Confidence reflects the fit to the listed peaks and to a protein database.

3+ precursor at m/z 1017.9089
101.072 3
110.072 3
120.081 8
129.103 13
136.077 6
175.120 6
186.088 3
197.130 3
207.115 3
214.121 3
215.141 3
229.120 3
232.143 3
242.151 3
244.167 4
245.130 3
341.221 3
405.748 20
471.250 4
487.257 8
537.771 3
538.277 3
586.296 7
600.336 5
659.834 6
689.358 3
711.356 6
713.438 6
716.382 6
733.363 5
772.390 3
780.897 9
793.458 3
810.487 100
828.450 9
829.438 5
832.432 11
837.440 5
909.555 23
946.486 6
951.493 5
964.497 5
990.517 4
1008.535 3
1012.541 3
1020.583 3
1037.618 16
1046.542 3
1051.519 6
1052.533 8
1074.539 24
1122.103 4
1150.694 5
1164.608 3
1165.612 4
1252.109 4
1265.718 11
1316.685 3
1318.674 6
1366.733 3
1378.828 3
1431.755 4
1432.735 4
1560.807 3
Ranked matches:
1. DNRVTFVNQPFIELLDLQVPPSALLGR, 90%
Formula: C139H223N37O40; Monoisotopic mass: 3050.6553 Da; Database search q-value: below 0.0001; Protein: Methyl-accepting chemotaxis protein (DVU_1884, Q72AV6); Taxon: Nitratidesulfovibrio vulgaris
Identified fragments: 810.487: y8; 1074.539: b9; 909.555: y9; 405.748: y8++; 1037.618: y10; 1265.718: y12; 832.432: b7; 828.450: b14-H2O++; 780.897: b13++; 487.257: internal PFIE; 120.081: imm F; 586.296: b5; 659.834: b11++; 713.438: y7; 946.486: b8; 1318.674: b11; 716.382: b12++; 175.120: y1; 1150.694: y11; 733.363: b6; 951.493: b16++; 837.440: b14++; 1431.755: b12; 471.250: internal ELLD; 214.121: internal VN; 1560.807: b13; 229.120: internal LD; 793.458: y8-NH3; 242.151: internal LQ; 538.277: b9++ iso1; 1378.828: y13; 1046.542: a9; 245.130: internal PF; 101.072: imm Q; 772.390: b13-NH3++; 1020.583: y10-NH3; 341.221: internal LQV; 197.130: internal VP; 232.143: y2; 537.771: b9++

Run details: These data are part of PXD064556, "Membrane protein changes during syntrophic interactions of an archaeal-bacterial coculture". Organisms in this study: Nitratidesulfovibrio vulgaris str. Hildenborough and Methanococcus maripaludis S2. Sample conditions: material: whole cells; medium: CCMA medium, anaerobic, 37 °C; time: stationary phase. Protein digestion was performed with trypsin. These are HCD spectra acquired on Orbitrap Exploris 480.